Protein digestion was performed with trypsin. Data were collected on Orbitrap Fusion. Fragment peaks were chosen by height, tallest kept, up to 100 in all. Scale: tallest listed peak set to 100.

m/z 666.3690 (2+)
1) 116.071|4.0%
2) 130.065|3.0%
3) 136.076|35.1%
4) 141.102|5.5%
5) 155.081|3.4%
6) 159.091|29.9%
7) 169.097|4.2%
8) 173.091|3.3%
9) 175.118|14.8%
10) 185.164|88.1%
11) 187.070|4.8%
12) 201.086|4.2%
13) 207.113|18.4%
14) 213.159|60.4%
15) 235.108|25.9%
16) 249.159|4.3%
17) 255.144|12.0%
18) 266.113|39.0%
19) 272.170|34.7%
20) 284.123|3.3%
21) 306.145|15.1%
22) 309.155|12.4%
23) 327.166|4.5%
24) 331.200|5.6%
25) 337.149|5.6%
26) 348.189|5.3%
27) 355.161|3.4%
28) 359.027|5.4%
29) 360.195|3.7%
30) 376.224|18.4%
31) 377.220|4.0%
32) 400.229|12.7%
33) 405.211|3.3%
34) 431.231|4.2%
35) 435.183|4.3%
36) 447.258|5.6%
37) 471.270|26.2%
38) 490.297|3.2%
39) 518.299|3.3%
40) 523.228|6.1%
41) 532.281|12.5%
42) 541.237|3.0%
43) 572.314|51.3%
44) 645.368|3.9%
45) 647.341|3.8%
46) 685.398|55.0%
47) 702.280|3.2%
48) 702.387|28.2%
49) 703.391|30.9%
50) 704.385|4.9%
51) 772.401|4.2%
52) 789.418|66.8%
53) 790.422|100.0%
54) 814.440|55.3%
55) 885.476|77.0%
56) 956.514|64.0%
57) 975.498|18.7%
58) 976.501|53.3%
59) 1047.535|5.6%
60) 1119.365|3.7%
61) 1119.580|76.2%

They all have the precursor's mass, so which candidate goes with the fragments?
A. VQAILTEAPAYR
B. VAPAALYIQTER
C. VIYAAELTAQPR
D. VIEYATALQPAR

C

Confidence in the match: secure, 99%
Peak assignments: 136.076: Imm-Y, 155.081: int(TA-18), 173.091: int(TA), 175.118: y1, 185.164: a2, 201.086: int(AE), 207.113: int(YA-28), 213.159: b2, 235.108: int(YA), 255.144: y2-17, 272.170: y2, 306.145: int(YAA), 348.189: int(IYA), 376.224: b3, 400.229: y3, 435.183: int(YAAE), 447.258: b4, 471.270: y4, 518.299: b5, 572.314: y5, 647.341: b6, 685.398: y6, 814.440: y7, 885.476: y8, 956.514: y9, 1119.580: y10